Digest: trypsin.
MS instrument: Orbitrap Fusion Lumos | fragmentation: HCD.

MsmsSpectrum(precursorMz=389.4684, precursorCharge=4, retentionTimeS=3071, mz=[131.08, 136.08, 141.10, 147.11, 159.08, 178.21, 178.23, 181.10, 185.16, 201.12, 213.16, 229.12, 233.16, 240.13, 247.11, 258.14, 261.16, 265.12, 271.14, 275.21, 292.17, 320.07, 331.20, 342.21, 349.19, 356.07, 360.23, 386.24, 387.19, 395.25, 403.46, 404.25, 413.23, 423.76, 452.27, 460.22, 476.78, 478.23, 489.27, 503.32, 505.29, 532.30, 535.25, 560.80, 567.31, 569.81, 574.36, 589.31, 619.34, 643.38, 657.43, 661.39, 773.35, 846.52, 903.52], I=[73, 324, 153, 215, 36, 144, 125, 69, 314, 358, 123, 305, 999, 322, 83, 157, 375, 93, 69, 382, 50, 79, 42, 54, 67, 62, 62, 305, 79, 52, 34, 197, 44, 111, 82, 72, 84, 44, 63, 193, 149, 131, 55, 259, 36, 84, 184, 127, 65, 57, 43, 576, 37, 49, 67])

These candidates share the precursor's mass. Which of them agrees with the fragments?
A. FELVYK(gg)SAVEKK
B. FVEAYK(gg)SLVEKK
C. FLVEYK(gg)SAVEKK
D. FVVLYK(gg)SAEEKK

Best fit: C
Number of matched b and y ions: 10 for A, 4 for B, 12 for C and 3 for D.

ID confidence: 99%
Matched peaks: [(131.08, "internal SA-CO"), (136.08, "immonium Y"), (147.11, "y(1)"), (159.08, "internal SA"), (185.16, "internal LV-CO"), (201.12, "internal VE-CO"), (213.16, "internal LV"), (229.12, "internal VE"), (233.16, "a(2)"), (240.13, "internal EK-H2O"), (258.14, "internal EK"), (261.16, "b(2)"), (275.21, "y(2)"), (331.20, "y(6)++"), (360.23, "b(3)"), (386.24, "y(3)-H2O"), (387.19, "internal SAVE"), (404.25, "y(3)"), (452.27, "y(7)++"), (489.27, "b(4)"), (503.32, "y(4)"), (535.25, "internal EYK(gg)"), (567.31, "b(9)-H2O++"), (574.36, "y(5)"), (589.31, "y(9)-H2O++"), (643.38, "y(6)-H2O"), (661.39, "y(6)"), (903.52, "y(7)")]